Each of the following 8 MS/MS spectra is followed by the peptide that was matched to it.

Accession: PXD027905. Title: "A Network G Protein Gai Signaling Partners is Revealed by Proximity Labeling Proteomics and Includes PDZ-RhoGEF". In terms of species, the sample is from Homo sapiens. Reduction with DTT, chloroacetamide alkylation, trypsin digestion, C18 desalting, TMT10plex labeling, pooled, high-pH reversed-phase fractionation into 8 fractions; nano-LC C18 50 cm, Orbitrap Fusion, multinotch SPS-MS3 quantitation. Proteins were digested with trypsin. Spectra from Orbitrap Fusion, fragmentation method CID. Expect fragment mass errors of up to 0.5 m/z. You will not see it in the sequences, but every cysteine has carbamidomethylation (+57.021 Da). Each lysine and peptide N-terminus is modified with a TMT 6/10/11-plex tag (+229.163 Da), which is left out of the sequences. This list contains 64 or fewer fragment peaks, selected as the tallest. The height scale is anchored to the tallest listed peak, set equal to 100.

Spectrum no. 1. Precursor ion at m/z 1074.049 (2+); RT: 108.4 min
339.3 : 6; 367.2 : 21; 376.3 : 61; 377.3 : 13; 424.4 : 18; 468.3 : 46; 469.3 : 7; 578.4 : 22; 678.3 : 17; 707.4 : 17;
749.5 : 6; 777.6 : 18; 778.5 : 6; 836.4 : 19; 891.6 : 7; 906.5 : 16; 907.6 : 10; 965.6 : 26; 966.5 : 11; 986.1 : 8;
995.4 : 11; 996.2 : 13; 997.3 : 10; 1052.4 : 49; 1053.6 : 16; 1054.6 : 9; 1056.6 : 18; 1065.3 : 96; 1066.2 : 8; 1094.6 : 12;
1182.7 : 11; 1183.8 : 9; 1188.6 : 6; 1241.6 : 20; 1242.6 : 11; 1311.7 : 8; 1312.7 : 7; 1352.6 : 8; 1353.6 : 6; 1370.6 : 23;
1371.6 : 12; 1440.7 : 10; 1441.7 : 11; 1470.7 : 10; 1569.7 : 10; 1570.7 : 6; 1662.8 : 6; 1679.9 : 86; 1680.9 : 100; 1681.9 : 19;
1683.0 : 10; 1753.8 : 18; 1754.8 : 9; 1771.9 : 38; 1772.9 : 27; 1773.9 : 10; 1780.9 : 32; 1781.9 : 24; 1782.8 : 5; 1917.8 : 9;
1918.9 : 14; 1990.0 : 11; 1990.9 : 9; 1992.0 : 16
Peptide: HTPLVEFEEEESDK
Probability correct: 99%
Theoretical neutral mass: 2146.0836 Da
Intensity explained: 76%
Bond coverage: 11 of 13
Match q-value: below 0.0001
Annotated peaks:
339.3 : 6 = a1; 367.2 : 21 = b1; 376.3 : 61 = y1; 377.3 : 13 = y1 iso1; 424.4 : 18 = n/a; 468.3 : 46 = b2; 469.3 : 7 = b2 iso1; 578.4 : 22 = y3; 678.3 : 17 = b4; 707.4 : 17 = y4;
749.5 : 6 = a5; 777.6 : 18 = b5; 778.5 : 6 = b5 iso1; 836.4 : 19 = y5; 891.6 : 7 = n/a; 906.5 : 16 = b6; 907.6 : 10 = b6 iso1; 965.6 : 26 = y6; 966.5 : 11 = y6 iso1; 986.1 : 8 = n/a;
995.4 : 11 = n/a; 996.2 : 13 = n/a; 997.3 : 10 = n/a; 1052.4 : 49 = n/a; 1053.6 : 16 = n/a; 1054.6 : 9 = n/a; 1056.6 : 18 = n/a; 1065.3 : 96 = p-H2O++; 1066.2 : 8 = n/a; 1094.6 : 12 = y7;
1182.7 : 11 = b8; 1183.8 : 9 = b8 iso1; 1188.6 : 6 = n/a; 1241.6 : 20 = y8; 1242.6 : 11 = y8 iso1; 1311.7 : 8 = b9; 1312.7 : 7 = b9 iso1; 1352.6 : 8 = y9-H2O; 1353.6 : 6 = n/a; 1370.6 : 23 = y9;
1371.6 : 12 = y9 iso1; 1440.7 : 10 = b10; 1441.7 : 11 = b10 iso1; 1470.7 : 10 = n/a; 1569.7 : 10 = b11; 1570.7 : 6 = b11 iso1; 1662.8 : 6 = y12-NH3; 1679.9 : 86 = y12; 1680.9 : 100 = y12 iso1; 1681.9 : 19 = n/a;
1683.0 : 10 = n/a; 1753.8 : 18 = b13-H2O; 1754.8 : 9 = b13-H2O iso1; 1771.9 : 38 = b13; 1772.9 : 27 = b13 iso1; 1773.9 : 10 = n/a; 1780.9 : 32 = y13; 1781.9 : 24 = y13 iso1; 1782.8 : 5 = n/a; 1917.8 : 9 = n/a;
1918.9 : 14 = n/a; 1990.0 : 11 = n/a; 1990.9 : 9 = n/a; 1992.0 : 16 = n/a

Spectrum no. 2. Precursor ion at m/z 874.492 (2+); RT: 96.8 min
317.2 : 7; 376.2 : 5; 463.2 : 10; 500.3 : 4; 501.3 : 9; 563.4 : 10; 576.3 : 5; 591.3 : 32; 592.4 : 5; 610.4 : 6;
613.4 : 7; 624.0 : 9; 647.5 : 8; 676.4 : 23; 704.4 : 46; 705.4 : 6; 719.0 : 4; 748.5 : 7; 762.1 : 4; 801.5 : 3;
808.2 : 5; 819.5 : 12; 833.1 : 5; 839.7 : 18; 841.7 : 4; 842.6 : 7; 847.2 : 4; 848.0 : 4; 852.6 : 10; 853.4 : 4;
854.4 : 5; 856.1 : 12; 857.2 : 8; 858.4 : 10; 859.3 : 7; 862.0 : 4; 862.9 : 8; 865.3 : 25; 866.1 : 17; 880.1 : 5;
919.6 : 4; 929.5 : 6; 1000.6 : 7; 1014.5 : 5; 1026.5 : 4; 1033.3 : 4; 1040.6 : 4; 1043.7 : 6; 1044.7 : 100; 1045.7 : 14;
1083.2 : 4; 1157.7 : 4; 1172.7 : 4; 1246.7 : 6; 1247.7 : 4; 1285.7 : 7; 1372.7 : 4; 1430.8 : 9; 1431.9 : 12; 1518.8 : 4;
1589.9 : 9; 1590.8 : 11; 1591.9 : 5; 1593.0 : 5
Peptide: SNCIPQATALSK
Probability correct: 99%
Theoretical neutral mass: 1746.9704 Da
Intensity explained: 57%
Bond coverage: 9 of 11
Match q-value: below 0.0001
Annotated peaks:
317.2 : 7 = b1; 376.2 : 5 = y1; 463.2 : 10 = y2; 500.3 : 4 = n/a; 501.3 : 9 = n/a; 563.4 : 10 = a3; 576.3 : 5 = y3; 591.3 : 32 = b3; 592.4 : 5 = b3 iso1; 610.4 : 6 = n/a;
613.4 : 7 = n/a; 624.0 : 9 = n/a; 647.5 : 8 = y4; 676.4 : 23 = a4; 704.4 : 46 = b4; 705.4 : 6 = b4 iso1; 719.0 : 4 = n/a; 748.5 : 7 = y5; 762.1 : 4 = n/a; 801.5 : 3 = n/a;
808.2 : 5 = n/a; 819.5 : 12 = y6; 833.1 : 5 = n/a; 839.7 : 18 = n/a; 841.7 : 4 = n/a; 842.6 : 7 = n/a; 847.2 : 4 = n/a; 848.0 : 4 = n/a; 852.6 : 10 = n/a; 853.4 : 4 = n/a;
854.4 : 5 = n/a; 856.1 : 12 = n/a; 857.2 : 8 = n/a; 858.4 : 10 = n/a; 859.3 : 7 = n/a; 862.0 : 4 = n/a; 862.9 : 8 = n/a; 865.3 : 25 = p-H2O++; 866.1 : 17 = n/a; 880.1 : 5 = n/a;
919.6 : 4 = n/a; 929.5 : 6 = b6; 1000.6 : 7 = b7; 1014.5 : 5 = n/a; 1026.5 : 4 = n/a; 1033.3 : 4 = n/a; 1040.6 : 4 = n/a; 1043.7 : 6 = n/a; 1044.7 : 100 = y8; 1045.7 : 14 = y8 iso1;
1083.2 : 4 = n/a; 1157.7 : 4 = y9; 1172.7 : 4 = b9; 1246.7 : 6 = n/a; 1247.7 : 4 = n/a; 1285.7 : 7 = b10; 1372.7 : 4 = b11; 1430.8 : 9 = n/a; 1431.9 : 12 = y11; 1518.8 : 4 = n/a;
1589.9 : 9 = n/a; 1590.8 : 11 = n/a; 1591.9 : 5 = n/a; 1593.0 : 5 = n/a

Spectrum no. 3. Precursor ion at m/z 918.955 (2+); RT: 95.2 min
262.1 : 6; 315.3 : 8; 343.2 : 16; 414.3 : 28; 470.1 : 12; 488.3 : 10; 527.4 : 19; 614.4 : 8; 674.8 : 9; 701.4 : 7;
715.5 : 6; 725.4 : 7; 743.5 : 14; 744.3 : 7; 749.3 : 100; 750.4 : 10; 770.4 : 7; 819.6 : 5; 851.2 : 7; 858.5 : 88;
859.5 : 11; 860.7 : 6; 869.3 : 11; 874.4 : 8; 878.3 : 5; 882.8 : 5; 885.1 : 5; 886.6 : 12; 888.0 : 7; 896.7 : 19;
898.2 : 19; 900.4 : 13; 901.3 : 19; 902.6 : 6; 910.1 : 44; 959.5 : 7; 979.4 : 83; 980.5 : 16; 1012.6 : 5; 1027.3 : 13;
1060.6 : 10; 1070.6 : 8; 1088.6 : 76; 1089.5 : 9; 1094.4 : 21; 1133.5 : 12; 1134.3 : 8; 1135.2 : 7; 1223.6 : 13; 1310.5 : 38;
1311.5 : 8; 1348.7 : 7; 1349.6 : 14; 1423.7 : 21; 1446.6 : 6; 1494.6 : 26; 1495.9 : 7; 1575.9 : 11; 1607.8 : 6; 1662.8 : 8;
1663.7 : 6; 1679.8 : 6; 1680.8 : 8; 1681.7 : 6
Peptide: LALSEDTEPSSSESR
Probability correct: 99%
Theoretical neutral mass: 1835.8952 Da
Intensity explained: 70%
Bond coverage: 11 of 14
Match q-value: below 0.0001
Annotated peaks:
262.1 : 6 = y2; 315.3 : 8 = a1; 343.2 : 16 = b1; 414.3 : 28 = b2; 470.1 : 12 = n/a; 488.3 : 10 = n/a; 527.4 : 19 = b3; 614.4 : 8 = b4; 674.8 : 9 = n/a; 701.4 : 7 = n/a;
715.5 : 6 = a5; 725.4 : 7 = b5-H2O; 743.5 : 14 = b5; 744.3 : 7 = n/a; 749.3 : 100 = y7; 750.4 : 10 = y7 iso1; 770.4 : 7 = n/a; 819.6 : 5 = n/a; 851.2 : 7 = n/a; 858.5 : 88 = b6;
859.5 : 11 = b6 iso1; 860.7 : 6 = n/a; 869.3 : 11 = n/a; 874.4 : 8 = n/a; 878.3 : 5 = y8; 882.8 : 5 = n/a; 885.1 : 5 = n/a; 886.6 : 12 = n/a; 888.0 : 7 = n/a; 896.7 : 19 = n/a;
898.2 : 19 = n/a; 900.4 : 13 = n/a; 901.3 : 19 = n/a; 902.6 : 6 = n/a; 910.1 : 44 = p-H2O++; 959.5 : 7 = b7; 979.4 : 83 = y9; 980.5 : 16 = y9 iso1; 1012.6 : 5 = n/a; 1027.3 : 13 = n/a;
1060.6 : 10 = a8; 1070.6 : 8 = b8-H2O; 1088.6 : 76 = b8; 1089.5 : 9 = b8 iso1; 1094.4 : 21 = y10; 1133.5 : 12 = n/a; 1134.3 : 8 = n/a; 1135.2 : 7 = n/a; 1223.6 : 13 = y11; 1310.5 : 38 = y12;
1311.5 : 8 = y12 iso1; 1348.7 : 7 = n/a; 1349.6 : 14 = n/a; 1423.7 : 21 = y13; 1446.6 : 6 = b12; 1494.6 : 26 = y14; 1495.9 : 7 = n/a; 1575.9 : 11 = n/a; 1607.8 : 6 = n/a; 1662.8 : 8 = b14;
1663.7 : 6 = b14 iso1; 1679.8 : 6 = n/a; 1680.8 : 8 = n/a; 1681.7 : 6 = n/a

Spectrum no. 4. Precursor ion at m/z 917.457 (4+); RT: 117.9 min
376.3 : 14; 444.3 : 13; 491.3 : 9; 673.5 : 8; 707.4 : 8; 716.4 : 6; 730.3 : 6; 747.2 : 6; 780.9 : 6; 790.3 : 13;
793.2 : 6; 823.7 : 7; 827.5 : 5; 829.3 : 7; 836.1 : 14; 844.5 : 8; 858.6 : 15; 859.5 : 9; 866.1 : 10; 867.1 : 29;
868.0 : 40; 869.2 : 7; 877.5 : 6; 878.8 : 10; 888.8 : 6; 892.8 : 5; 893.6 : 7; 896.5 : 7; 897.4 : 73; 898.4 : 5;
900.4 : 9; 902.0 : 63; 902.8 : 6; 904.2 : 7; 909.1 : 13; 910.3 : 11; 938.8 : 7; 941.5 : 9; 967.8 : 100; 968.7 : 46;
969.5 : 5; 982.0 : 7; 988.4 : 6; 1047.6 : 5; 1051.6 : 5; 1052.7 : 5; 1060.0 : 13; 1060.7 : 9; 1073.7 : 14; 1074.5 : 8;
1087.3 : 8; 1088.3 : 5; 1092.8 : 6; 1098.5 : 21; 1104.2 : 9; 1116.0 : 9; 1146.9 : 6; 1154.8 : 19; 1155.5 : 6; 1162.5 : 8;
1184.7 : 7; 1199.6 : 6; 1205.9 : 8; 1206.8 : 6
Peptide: ESAQAIEDLAGFKDPAAGHTEESM[Oxidation]TDDK
Probability correct: 99%
Theoretical neutral mass: 3665.7975 Da
Intensity explained: 26%
Bond coverage: 12 of 27
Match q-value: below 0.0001
Annotated peaks:
376.3 : 14 = y1; 444.3 : 13 = n/a; 491.3 : 9 = y2; 673.5 : 8 = n/a; 707.4 : 8 = y4; 716.4 : 6 = b5; 730.3 : 6 = n/a; 747.2 : 6 = n/a; 780.9 : 6 = n/a; 790.3 : 13 = n/a;
793.2 : 6 = n/a; 823.7 : 7 = n/a; 827.5 : 5 = n/a; 829.3 : 7 = n/a; 836.1 : 14 = n/a; 844.5 : 8 = n/a; 858.6 : 15 = y14-H2O++; 859.5 : 9 = n/a; 866.1 : 10 = n/a; 867.1 : 29 = n/a;
868.0 : 40 = n/a; 869.2 : 7 = n/a; 877.5 : 6 = n/a; 878.8 : 10 = n/a; 888.8 : 6 = n/a; 892.8 : 5 = n/a; 893.6 : 7 = n/a; 896.5 : 7 = n/a; 897.4 : 73 = n/a; 898.4 : 5 = n/a;
900.4 : 9 = n/a; 902.0 : 63 = n/a; 902.8 : 6 = n/a; 904.2 : 7 = n/a; 909.1 : 13 = n/a; 910.3 : 11 = n/a; 938.8 : 7 = n/a; 941.5 : 9 = y6; 967.8 : 100 = b14++; 968.7 : 46 = n/a;
969.5 : 5 = n/a; 982.0 : 7 = n/a; 988.4 : 6 = n/a; 1047.6 : 5 = n/a; 1051.6 : 5 = b16++; 1052.7 : 5 = n/a; 1060.0 : 13 = n/a; 1060.7 : 9 = n/a; 1073.7 : 14 = b8; 1074.5 : 8 = b8 iso1;
1087.3 : 8 = b17++; 1088.3 : 5 = n/a; 1092.8 : 6 = n/a; 1098.5 : 21 = n/a; 1104.2 : 9 = n/a; 1116.0 : 9 = b18++; 1146.9 : 6 = n/a; 1154.8 : 19 = n/a; 1155.5 : 6 = n/a; 1162.5 : 8 = n/a;
1184.7 : 7 = n/a; 1199.6 : 6 = y8; 1205.9 : 8 = y18++; 1206.8 : 6 = n/a

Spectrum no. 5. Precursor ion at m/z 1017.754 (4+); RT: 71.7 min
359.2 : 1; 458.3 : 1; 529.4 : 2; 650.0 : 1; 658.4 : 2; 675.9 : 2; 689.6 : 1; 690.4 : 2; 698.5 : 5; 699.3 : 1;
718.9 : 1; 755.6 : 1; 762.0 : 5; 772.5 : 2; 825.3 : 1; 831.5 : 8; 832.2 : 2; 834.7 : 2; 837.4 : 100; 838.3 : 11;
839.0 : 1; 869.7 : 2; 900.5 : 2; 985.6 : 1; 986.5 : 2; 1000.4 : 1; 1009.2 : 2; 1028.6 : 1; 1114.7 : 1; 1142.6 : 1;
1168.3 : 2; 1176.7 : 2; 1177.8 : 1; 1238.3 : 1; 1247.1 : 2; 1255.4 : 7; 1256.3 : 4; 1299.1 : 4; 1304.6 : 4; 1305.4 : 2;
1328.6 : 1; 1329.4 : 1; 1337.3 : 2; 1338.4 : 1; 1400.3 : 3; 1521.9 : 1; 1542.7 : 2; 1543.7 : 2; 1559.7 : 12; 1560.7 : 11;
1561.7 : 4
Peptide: EVAENQQNQSSDPEEEKGSQPPPAAESQSSLRR
Probability correct: 90%
Theoretical neutral mass: 4066.9834 Da
Intensity explained: 63%
Bond coverage: 6 of 32
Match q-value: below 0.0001
Annotated peaks:
359.2 : 1 = n/a; 458.3 : 1 = n/a; 529.4 : 2 = n/a; 650.0 : 1 = n/a; 658.4 : 2 = b4; 675.9 : 2 = n/a; 689.6 : 1 = n/a; 690.4 : 2 = n/a; 698.5 : 5 = y13++; 699.3 : 1 = n/a;
718.9 : 1 = n/a; 755.6 : 1 = n/a; 762.0 : 5 = y19+++; 772.5 : 2 = n/a; 825.3 : 1 = n/a; 831.5 : 8 = n/a; 832.2 : 2 = n/a; 834.7 : 2 = y16++; 837.4 : 100 = y21+++; 838.3 : 11 = n/a;
839.0 : 1 = n/a; 869.7 : 2 = n/a; 900.5 : 2 = b6; 985.6 : 1 = n/a; 986.5 : 2 = n/a; 1000.4 : 1 = n/a; 1009.2 : 2 = n/a; 1028.6 : 1 = n/a; 1114.7 : 1 = n/a; 1142.6 : 1 = n/a;
1168.3 : 2 = n/a; 1176.7 : 2 = n/a; 1177.8 : 1 = n/a; 1238.3 : 1 = n/a; 1247.1 : 2 = n/a; 1255.4 : 7 = y21++; 1256.3 : 4 = n/a; 1299.1 : 4 = n/a; 1304.6 : 4 = n/a; 1305.4 : 2 = n/a;
1328.6 : 1 = n/a; 1329.4 : 1 = n/a; 1337.3 : 2 = b20++; 1338.4 : 1 = n/a; 1400.3 : 3 = n/a; 1521.9 : 1 = n/a; 1542.7 : 2 = n/a; 1543.7 : 2 = n/a; 1559.7 : 12 = b12; 1560.7 : 11 = b12 iso1;
1561.7 : 4 = n/a

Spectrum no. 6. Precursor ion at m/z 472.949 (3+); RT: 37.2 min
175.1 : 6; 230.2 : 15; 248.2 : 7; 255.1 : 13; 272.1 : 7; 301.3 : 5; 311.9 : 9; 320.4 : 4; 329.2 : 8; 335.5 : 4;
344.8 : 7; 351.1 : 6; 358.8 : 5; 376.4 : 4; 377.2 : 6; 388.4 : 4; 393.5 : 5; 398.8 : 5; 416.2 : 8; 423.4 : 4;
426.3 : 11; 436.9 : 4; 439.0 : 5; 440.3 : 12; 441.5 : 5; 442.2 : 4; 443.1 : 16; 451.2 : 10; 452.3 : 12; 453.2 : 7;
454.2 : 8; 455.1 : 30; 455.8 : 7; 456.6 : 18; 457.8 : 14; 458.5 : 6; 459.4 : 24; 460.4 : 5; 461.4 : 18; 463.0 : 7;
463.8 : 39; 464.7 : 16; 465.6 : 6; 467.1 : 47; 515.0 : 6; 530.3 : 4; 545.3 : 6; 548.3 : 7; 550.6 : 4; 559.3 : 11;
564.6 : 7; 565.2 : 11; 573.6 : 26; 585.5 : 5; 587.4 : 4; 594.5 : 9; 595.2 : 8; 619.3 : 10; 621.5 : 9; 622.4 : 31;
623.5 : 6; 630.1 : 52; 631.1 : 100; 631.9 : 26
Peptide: SAAQNSKPR
Probability correct: 99%
Theoretical neutral mass: 1415.8251 Da
Intensity explained: 17%
Bond coverage: 4 of 8
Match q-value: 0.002
Annotated peaks:
175.1 : 6 = y1; 230.2 : 15 = n/a; 248.2 : 7 = n/a; 255.1 : 13 = y2-NH3; 272.1 : 7 = y2; 301.3 : 5 = n/a; 311.9 : 9 = n/a; 320.4 : 4 = n/a; 329.2 : 8 = n/a; 335.5 : 4 = n/a;
344.8 : 7 = n/a; 351.1 : 6 = n/a; 358.8 : 5 = n/a; 376.4 : 4 = n/a; 377.2 : 6 = n/a; 388.4 : 4 = n/a; 393.5 : 5 = n/a; 398.8 : 5 = n/a; 416.2 : 8 = y5++; 423.4 : 4 = n/a;
426.3 : 11 = n/a; 436.9 : 4 = n/a; 439.0 : 5 = n/a; 440.3 : 12 = n/a; 441.5 : 5 = n/a; 442.2 : 4 = n/a; 443.1 : 16 = n/a; 451.2 : 10 = n/a; 452.3 : 12 = n/a; 453.2 : 7 = n/a;
454.2 : 8 = n/a; 455.1 : 30 = n/a; 455.8 : 7 = n/a; 456.6 : 18 = n/a; 457.8 : 14 = n/a; 458.5 : 6 = n/a; 459.4 : 24 = b3; 460.4 : 5 = b3 iso1; 461.4 : 18 = n/a; 463.0 : 7 = n/a;
463.8 : 39 = n/a; 464.7 : 16 = n/a; 465.6 : 6 = n/a; 467.1 : 47 = p-H2O+++; 515.0 : 6 = n/a; 530.3 : 4 = n/a; 545.3 : 6 = n/a; 548.3 : 7 = n/a; 550.6 : 4 = n/a; 559.3 : 11 = n/a;
564.6 : 7 = n/a; 565.2 : 11 = n/a; 573.6 : 26 = b7++; 585.5 : 5 = n/a; 587.4 : 4 = b4; 594.5 : 9 = n/a; 595.2 : 8 = n/a; 619.3 : 10 = n/a; 621.5 : 9 = n/a; 622.4 : 31 = n/a;
623.5 : 6 = n/a; 630.1 : 52 = n/a; 631.1 : 100 = n/a; 631.9 : 26 = n/a

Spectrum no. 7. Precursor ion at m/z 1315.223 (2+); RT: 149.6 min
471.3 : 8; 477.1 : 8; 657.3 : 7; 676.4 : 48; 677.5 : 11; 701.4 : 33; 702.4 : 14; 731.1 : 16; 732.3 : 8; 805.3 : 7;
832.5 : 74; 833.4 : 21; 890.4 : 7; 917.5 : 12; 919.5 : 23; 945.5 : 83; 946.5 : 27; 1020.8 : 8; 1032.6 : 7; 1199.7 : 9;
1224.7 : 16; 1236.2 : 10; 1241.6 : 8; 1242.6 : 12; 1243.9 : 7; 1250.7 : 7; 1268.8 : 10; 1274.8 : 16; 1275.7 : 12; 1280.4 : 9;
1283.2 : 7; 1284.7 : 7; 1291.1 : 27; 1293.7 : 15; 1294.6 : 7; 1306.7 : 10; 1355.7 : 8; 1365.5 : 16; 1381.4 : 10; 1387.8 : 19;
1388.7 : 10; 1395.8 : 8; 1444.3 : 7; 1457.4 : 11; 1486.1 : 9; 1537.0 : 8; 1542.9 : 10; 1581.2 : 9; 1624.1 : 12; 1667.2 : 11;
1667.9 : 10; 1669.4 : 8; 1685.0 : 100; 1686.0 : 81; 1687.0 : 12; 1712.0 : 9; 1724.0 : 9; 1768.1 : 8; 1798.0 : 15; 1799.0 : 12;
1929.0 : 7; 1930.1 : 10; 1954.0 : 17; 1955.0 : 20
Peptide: QLTEMLPSILNQLGADSLTSLR
Probability correct: 90%
Theoretical neutral mass: 2628.4359 Da
Intensity explained: 69%
Bond coverage: 10 of 21
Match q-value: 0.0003
Annotated peaks:
471.3 : 8 = b2; 477.1 : 8 = n/a; 657.3 : 7 = n/a; 676.4 : 48 = y6; 677.5 : 11 = y6 iso1; 701.4 : 33 = b4; 702.4 : 14 = b4 iso1; 731.1 : 16 = n/a; 732.3 : 8 = n/a; 805.3 : 7 = n/a;
832.5 : 74 = b5; 833.4 : 21 = b5 iso1; 890.4 : 7 = n/a; 917.5 : 12 = a6; 919.5 : 23 = y9; 945.5 : 83 = b6; 946.5 : 27 = b6 iso1; 1020.8 : 8 = y19-H2O++; 1032.6 : 7 = y10; 1199.7 : 9 = n/a;
1224.7 : 16 = b9-H2O; 1236.2 : 10 = n/a; 1241.6 : 8 = n/a; 1242.6 : 12 = b9; 1243.9 : 7 = n/a; 1250.7 : 7 = n/a; 1268.8 : 10 = n/a; 1274.8 : 16 = y12; 1275.7 : 12 = y12 iso1; 1280.4 : 9 = n/a;
1283.2 : 7 = n/a; 1284.7 : 7 = n/a; 1291.1 : 27 = n/a; 1293.7 : 15 = n/a; 1294.6 : 7 = n/a; 1306.7 : 10 = n/a; 1355.7 : 8 = b10; 1365.5 : 16 = n/a; 1381.4 : 10 = n/a; 1387.8 : 19 = y13;
1388.7 : 10 = y13 iso1; 1395.8 : 8 = n/a; 1444.3 : 7 = n/a; 1457.4 : 11 = n/a; 1486.1 : 9 = n/a; 1537.0 : 8 = n/a; 1542.9 : 10 = n/a; 1581.2 : 9 = n/a; 1624.1 : 12 = n/a; 1667.2 : 11 = n/a;
1667.9 : 10 = y16-NH3; 1669.4 : 8 = n/a; 1685.0 : 100 = y16; 1686.0 : 81 = y16 iso1; 1687.0 : 12 = n/a; 1712.0 : 9 = n/a; 1724.0 : 9 = n/a; 1768.1 : 8 = b14; 1798.0 : 15 = y17; 1799.0 : 12 = y17 iso1;
1929.0 : 7 = y18; 1930.1 : 10 = y18 iso1; 1954.0 : 17 = b16; 1955.0 : 20 = b16 iso1

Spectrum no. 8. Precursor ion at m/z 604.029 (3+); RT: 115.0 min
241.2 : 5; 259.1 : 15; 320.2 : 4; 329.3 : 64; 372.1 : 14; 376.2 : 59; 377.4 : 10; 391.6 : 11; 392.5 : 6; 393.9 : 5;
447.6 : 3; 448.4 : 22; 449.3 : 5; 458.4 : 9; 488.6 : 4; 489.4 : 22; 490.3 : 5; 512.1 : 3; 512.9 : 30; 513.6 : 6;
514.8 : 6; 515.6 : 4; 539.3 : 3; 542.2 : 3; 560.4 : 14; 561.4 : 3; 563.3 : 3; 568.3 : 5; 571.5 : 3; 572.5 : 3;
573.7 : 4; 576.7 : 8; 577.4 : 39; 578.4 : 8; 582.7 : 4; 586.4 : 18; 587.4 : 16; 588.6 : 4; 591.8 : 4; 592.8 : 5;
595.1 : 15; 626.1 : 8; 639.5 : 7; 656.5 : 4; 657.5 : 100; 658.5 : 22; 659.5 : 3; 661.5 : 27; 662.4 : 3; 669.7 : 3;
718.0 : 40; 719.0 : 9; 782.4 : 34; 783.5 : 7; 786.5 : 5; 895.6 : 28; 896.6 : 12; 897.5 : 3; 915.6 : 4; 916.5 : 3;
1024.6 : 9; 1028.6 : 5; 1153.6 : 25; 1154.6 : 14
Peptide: VEQPVIEEPALK
Probability correct: 99%
Theoretical neutral mass: 1809.0653 Da
Intensity explained: 76%
Bond coverage: 9 of 11
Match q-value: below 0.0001
Annotated peaks:
241.2 : 5 = n/a; 259.1 : 15 = n/a; 320.2 : 4 = n/a; 329.3 : 64 = b1; 372.1 : 14 = n/a; 376.2 : 59 = y1; 377.4 : 10 = y1 iso1; 391.6 : 11 = n/a; 392.5 : 6 = n/a; 393.9 : 5 = y5++;
447.6 : 3 = n/a; 448.4 : 22 = b6++; 449.3 : 5 = n/a; 458.4 : 9 = b2 or y6++; 488.6 : 4 = n/a; 489.4 : 22 = y2; 490.3 : 5 = y2 iso1; 512.1 : 3 = n/a; 512.9 : 30 = b7++; 513.6 : 6 = n/a;
514.8 : 6 = y7++; 515.6 : 4 = n/a; 539.3 : 3 = n/a; 542.2 : 3 = n/a; 560.4 : 14 = y3; 561.4 : 3 = y3 iso1; 563.3 : 3 = n/a; 568.3 : 5 = n/a; 571.5 : 3 = n/a; 572.5 : 3 = n/a;
573.7 : 4 = n/a; 576.7 : 8 = n/a; 577.4 : 39 = b8++; 578.4 : 8 = n/a; 582.7 : 4 = n/a; 586.4 : 18 = b3; 587.4 : 16 = n/a; 588.6 : 4 = n/a; 591.8 : 4 = n/a; 592.8 : 5 = n/a;
595.1 : 15 = n/a; 626.1 : 8 = n/a; 639.5 : 7 = y4-H2O; 656.5 : 4 = n/a; 657.5 : 100 = y4; 658.5 : 22 = y4 iso1; 659.5 : 3 = n/a; 661.5 : 27 = b10++; 662.4 : 3 = n/a; 669.7 : 3 = n/a;
718.0 : 40 = b11++; 719.0 : 9 = n/a; 782.4 : 34 = b5; 783.5 : 7 = b5 iso1; 786.5 : 5 = y5; 895.6 : 28 = b6; 896.6 : 12 = b6 iso1; 897.5 : 3 = n/a; 915.6 : 4 = y6; 916.5 : 3 = n/a;
1024.6 : 9 = b7; 1028.6 : 5 = y7; 1153.6 : 25 = b8; 1154.6 : 14 = b8 iso1